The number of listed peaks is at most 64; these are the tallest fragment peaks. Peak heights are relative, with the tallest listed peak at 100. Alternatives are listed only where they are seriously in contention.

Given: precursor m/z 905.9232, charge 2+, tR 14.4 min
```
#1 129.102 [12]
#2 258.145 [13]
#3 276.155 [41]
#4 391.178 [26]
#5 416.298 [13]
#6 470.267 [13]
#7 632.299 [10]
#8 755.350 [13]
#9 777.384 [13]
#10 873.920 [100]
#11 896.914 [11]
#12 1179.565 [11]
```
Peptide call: VSDSDKAKM[Oxidation]EEAIDEK
Confidence in the match: probable, 90%
Modifications: oxidation on M9 | Matched intensity: 86% | Bond coverage: 4 of 15 | From protein: Delta-aminolevulinic acid dehydratase (100120866, A0A7M7G5S9) | Precursor neutral mass: 1809.832 Da | Residues the ladder does not order: V1-D3, S4-K6, A7-I13, E15-K16
Annotation: precursor-CH4SO++ at 873.920, y2+ at 276.155, y3+ at 391.178, y13++ at 755.350, y2-H2O+ at 258.145, y1-H2O+ at 129.102, precursor-H2O++ at 896.914, y10+ at 1179.565, b6+ at 632.299

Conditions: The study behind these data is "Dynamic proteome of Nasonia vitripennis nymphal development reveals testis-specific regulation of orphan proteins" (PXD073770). The biological material was derived from Nasonia vitripennis. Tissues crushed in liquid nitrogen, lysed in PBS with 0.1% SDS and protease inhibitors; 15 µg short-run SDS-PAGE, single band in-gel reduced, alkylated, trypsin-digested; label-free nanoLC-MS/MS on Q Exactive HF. Enzyme used for proteolysis: trypsin. Note that the instrument was Q Exactive HF.